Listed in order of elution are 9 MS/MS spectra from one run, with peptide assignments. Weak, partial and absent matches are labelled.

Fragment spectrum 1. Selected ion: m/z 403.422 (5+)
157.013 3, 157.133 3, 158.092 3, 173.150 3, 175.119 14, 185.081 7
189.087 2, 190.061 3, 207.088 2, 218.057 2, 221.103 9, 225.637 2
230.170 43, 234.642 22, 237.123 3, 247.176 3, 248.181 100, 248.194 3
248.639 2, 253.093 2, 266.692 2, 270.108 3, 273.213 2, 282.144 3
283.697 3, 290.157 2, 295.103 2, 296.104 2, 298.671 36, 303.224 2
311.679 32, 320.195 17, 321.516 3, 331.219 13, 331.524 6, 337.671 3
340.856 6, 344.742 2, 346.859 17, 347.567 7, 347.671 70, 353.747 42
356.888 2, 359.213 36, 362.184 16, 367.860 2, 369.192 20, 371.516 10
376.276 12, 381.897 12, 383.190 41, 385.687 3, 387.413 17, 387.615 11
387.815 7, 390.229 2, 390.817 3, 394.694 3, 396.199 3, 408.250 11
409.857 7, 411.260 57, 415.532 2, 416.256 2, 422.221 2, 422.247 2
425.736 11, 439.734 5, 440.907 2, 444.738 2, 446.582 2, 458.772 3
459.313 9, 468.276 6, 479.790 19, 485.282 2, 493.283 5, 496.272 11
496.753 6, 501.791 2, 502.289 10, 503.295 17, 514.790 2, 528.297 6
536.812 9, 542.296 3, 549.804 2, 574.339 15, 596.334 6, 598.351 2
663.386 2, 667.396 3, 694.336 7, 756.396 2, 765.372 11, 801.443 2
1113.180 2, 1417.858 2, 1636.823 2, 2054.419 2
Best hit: no reliable match

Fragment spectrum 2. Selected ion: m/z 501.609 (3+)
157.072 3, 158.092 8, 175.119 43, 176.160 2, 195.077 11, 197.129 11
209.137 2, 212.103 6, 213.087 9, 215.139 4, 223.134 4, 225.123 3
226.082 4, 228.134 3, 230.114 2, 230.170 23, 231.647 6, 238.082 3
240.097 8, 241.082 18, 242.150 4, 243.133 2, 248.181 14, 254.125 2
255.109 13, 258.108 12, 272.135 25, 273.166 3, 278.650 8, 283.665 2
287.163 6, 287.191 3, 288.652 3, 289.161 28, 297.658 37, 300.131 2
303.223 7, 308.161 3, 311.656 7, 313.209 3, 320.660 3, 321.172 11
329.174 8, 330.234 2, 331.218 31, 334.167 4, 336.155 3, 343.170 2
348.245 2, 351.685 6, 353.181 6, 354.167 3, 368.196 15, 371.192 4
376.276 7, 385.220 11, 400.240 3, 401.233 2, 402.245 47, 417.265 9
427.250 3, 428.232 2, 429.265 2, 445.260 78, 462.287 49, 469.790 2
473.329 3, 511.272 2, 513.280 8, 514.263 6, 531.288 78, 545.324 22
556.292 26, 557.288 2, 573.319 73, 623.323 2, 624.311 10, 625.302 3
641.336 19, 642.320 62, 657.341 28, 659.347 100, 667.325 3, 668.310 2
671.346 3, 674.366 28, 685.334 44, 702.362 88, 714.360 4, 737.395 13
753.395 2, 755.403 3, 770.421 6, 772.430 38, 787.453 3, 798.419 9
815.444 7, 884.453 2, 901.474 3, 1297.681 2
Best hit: no reliable match

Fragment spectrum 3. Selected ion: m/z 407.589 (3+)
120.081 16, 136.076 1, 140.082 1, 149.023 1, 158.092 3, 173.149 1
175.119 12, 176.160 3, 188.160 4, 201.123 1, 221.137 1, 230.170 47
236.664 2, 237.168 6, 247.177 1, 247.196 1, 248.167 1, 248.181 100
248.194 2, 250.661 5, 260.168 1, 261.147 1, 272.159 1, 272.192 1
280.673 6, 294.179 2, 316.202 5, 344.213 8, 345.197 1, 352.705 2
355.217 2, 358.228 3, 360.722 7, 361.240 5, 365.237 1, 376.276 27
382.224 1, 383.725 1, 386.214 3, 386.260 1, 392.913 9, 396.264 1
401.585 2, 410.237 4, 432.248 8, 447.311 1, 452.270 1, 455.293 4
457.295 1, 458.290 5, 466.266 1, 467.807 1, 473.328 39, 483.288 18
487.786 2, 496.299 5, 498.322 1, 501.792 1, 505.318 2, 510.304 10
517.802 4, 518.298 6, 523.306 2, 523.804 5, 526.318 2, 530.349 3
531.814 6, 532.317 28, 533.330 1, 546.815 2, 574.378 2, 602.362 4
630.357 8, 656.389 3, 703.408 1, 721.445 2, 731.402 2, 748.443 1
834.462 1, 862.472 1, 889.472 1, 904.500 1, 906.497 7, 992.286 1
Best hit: (+229.16)-RFSAGPK(+229.16)
Estimated confidence: 35%
Alternatives: another sequence or form - 65%
Labelled peaks: y1 376.276; y2 473.328; y2++ 237.168; y3 530.349; b3-H2O 602.362; b5-NH3 731.402; p-H2O+++ 401.585; imm F 120.081; intact tag 230.170

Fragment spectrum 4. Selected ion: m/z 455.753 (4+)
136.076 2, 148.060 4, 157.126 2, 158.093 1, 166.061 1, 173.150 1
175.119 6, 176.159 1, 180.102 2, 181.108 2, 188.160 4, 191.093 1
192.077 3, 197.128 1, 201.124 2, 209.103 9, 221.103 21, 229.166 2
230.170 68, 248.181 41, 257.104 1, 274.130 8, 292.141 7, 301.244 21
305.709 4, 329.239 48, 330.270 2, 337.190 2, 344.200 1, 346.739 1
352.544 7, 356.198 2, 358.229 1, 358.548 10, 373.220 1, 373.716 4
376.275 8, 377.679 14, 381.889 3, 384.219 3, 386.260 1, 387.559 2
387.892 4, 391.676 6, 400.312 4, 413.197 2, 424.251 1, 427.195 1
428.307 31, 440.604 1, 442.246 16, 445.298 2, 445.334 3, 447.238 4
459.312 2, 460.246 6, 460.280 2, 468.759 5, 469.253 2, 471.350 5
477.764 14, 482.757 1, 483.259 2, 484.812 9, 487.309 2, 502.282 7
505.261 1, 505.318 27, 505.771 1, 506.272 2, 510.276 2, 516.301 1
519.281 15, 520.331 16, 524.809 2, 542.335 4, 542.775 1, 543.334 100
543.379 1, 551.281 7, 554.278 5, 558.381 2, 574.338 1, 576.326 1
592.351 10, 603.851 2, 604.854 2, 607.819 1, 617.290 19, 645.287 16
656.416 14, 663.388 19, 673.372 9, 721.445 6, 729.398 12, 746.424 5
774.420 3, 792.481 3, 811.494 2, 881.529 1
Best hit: unidentified

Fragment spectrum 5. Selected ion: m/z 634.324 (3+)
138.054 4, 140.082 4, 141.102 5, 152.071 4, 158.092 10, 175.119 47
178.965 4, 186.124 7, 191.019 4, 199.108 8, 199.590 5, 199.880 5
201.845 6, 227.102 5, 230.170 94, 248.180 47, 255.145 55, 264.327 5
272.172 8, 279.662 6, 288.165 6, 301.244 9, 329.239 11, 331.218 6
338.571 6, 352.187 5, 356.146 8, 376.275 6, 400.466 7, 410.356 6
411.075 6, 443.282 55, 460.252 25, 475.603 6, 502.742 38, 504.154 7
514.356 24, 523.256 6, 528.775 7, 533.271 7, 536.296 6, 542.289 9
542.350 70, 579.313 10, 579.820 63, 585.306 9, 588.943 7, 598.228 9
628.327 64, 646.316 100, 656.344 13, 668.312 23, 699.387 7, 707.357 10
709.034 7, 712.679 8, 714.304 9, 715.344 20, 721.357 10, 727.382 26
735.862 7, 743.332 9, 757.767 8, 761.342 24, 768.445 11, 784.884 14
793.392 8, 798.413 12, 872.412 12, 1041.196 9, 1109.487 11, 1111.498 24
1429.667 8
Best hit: none found

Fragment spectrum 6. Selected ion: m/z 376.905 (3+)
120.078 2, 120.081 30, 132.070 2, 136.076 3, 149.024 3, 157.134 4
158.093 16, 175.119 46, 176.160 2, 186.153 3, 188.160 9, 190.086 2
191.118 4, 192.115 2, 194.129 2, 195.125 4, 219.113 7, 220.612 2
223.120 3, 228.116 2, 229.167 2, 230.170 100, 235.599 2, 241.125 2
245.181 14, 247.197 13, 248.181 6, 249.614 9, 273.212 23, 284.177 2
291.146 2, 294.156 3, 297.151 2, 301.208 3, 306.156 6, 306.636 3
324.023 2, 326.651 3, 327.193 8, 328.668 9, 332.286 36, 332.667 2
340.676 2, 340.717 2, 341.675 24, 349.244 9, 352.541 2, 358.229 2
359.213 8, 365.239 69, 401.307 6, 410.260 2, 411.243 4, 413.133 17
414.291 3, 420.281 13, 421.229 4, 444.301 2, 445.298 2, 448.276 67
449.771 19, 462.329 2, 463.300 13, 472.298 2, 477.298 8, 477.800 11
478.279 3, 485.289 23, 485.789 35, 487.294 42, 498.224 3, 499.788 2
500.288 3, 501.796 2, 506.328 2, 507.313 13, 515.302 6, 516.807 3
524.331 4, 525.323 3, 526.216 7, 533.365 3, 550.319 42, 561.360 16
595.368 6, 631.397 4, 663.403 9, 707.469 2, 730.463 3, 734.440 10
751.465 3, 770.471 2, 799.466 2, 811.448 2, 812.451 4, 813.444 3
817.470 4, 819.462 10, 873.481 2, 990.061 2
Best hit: no confident match

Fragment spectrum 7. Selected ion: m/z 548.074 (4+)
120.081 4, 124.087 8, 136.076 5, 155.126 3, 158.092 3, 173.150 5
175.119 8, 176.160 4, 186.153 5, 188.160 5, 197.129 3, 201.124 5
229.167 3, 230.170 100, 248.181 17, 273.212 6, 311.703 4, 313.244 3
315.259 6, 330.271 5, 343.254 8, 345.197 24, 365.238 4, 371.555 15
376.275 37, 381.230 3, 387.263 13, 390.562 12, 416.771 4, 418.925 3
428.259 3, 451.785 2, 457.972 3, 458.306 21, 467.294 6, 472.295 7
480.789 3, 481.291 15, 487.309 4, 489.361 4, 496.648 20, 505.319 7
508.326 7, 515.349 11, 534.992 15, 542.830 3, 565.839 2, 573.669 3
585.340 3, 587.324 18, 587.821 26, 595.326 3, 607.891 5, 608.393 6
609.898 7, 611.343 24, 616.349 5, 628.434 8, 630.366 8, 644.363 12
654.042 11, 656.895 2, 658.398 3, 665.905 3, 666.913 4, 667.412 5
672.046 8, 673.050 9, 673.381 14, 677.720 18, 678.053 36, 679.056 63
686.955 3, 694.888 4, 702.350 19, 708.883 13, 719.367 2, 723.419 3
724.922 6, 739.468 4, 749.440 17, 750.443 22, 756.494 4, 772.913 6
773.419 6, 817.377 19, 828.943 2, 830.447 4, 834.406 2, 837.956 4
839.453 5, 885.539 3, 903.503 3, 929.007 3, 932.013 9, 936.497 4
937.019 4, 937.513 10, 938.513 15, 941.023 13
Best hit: no reliable match

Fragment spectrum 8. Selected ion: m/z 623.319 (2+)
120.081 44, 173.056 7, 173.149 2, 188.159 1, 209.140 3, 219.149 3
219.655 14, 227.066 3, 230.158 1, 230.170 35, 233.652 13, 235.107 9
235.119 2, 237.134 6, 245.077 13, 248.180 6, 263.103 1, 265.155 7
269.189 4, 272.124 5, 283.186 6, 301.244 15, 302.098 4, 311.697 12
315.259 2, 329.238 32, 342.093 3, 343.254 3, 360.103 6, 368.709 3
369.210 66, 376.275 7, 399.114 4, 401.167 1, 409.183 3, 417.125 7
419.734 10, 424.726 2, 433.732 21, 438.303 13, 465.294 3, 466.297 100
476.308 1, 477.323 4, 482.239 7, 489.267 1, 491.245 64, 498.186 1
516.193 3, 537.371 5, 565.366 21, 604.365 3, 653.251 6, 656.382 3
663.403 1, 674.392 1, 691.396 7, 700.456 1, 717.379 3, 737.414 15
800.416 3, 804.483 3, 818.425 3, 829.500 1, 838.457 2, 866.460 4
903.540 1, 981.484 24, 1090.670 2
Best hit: no reliable match

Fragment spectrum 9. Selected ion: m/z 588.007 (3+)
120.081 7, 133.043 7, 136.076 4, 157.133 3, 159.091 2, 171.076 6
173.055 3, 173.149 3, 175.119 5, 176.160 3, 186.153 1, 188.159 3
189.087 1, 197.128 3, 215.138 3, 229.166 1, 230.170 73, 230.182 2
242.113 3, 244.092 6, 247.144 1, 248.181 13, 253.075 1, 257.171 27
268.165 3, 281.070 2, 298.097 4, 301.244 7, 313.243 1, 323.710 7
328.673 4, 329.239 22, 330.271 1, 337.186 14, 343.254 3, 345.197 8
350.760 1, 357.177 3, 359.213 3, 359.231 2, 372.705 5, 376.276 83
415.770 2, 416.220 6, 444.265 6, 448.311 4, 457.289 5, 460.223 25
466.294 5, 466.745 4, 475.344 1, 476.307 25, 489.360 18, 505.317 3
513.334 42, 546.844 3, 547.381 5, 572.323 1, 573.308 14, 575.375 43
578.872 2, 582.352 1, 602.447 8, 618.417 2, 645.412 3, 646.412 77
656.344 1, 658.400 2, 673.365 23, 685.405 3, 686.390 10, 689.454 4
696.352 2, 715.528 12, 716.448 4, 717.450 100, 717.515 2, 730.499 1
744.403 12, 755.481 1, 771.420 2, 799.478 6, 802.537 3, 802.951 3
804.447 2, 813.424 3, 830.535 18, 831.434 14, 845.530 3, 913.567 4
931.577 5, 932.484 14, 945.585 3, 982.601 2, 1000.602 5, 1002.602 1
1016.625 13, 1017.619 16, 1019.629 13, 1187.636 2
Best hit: not identified

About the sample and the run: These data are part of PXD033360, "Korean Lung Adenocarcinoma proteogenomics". The sample derives from Homo sapiens. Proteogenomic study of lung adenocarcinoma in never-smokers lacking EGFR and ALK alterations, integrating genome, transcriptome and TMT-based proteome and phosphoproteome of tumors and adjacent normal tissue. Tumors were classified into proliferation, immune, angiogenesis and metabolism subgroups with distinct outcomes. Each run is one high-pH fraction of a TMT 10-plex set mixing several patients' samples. Recorded for this sample: material: lung tissue; clinical group: never-smoker lung adenocarcinoma without EGFR or ALK alteration; extract: tryptic peptides, high-pH reversed-phase fraction, global proteome; fraction: 14. The digest was prepared with trypsin. The instrument was Q Exactive, and the fragmentation method was HCD.